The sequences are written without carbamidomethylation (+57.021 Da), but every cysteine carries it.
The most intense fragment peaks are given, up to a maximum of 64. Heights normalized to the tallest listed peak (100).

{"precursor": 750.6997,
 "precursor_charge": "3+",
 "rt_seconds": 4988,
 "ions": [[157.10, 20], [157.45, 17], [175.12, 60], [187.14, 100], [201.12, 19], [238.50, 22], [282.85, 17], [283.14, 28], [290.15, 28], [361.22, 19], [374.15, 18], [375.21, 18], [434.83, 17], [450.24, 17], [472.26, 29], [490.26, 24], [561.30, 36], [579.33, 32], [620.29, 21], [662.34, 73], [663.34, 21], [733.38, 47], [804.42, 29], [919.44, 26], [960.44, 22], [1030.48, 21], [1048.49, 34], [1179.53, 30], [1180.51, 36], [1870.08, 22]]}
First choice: GVGCIPINFLMEDAATAEVSR [99%]
Modified residues: only the fixed ones | Calculated monoisotopic mass: 2249.0820 Da | Precursor mass error: -2.1 ppm | Matched intensity: 52% | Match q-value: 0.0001 | Protein match: Malate synthase (ASPBRDRAFT_46355, A0A1L9UBU2) | Observed mass: 2249.077 Da | Residues whose order the peaks leave open: G1-V2, G3-C4, I5-L10, V19-S20
Explained peaks: b2 at 157.10 | y1 at 175.12 | y3 at 361.22 | b4 at 374.15 | y4-H2O at 472.26 | y4 at 490.26 | y5 at 561.30 | y6 at 662.34 | y7 at 733.38 | y8 at 804.42 | y9 at 919.44 | y10-H2O at 1030.48 | y10 at 1048.49 | y11 at 1179.53

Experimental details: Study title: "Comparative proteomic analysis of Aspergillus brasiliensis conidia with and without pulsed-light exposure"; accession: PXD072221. In terms of species, the sample is from Aspergillus brasiliensis CBS 101740. Shotgun proteomics compared Aspergillus brasiliensis conidia exposed to a high-fluence pulsed-light treatment (xenon lamp) with untreated conidia, to assess molecular alterations such as oxidative damage. Four biological replicates per condition, label-free. Enzyme: trypsin. Analysis was carried out on Q Exactive HF.